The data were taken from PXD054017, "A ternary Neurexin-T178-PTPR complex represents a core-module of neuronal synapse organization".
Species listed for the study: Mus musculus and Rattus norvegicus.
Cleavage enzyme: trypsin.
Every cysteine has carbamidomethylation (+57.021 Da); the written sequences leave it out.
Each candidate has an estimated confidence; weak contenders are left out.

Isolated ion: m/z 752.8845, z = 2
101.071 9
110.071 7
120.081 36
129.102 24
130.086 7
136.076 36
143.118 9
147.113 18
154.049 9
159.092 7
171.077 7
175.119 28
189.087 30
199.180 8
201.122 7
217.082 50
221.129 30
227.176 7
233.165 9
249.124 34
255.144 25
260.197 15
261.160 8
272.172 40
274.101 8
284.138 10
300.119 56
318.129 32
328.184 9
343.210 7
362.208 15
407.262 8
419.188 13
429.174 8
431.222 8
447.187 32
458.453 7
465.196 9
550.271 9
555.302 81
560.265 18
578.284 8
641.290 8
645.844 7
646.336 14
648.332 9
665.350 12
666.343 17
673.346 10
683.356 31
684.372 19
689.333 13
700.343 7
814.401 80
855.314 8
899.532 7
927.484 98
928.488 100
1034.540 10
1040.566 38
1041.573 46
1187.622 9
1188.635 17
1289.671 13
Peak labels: y1 +R 175.119 | y2 +P 272.172 | y4 +PW 555.302 | y5 +Q 683.356 | y6 +M 814.401 | y7 +L 927.484 | y8 +L 1040.566 | y9 +F 1187.622 | b2 +SE 217.082 | b3 +T 318.129 | b4 +F 465.196 | b5 +L 578.284 | y2-NH3 255.144 | y5-NH3 666.343 | b3-H2O 300.119 | b4-H2O 447.187 | b5-H2O 560.265 | b6-H2O 673.346 | a2 189.087 | internal-LL-CO 199.180 | internal-TF-CO 221.129 | internal-LL 227.176 | internal-FL-CO 233.165 | internal-TF 249.124 | internal-FL 261.160 | internal-PW 284.138 | internal-TFL 362.208 | imm Q 101.071 | imm F 120.081 | imm W 159.092 | y7+i 928.488 | y8+i 1041.573
Rank 1: SETFLLMQPWPR
Posterior probability: 0.99
Molecular formula: C70H105N17O18S
Theoretical neutral mass: 1503.7544 Da
Share of listed intensity explained: 74%
Bond coverage: 9 of 11
Precursor neutral mass: 1503.754 Da
Residues the ladder does not order: S1-E2, P9-W10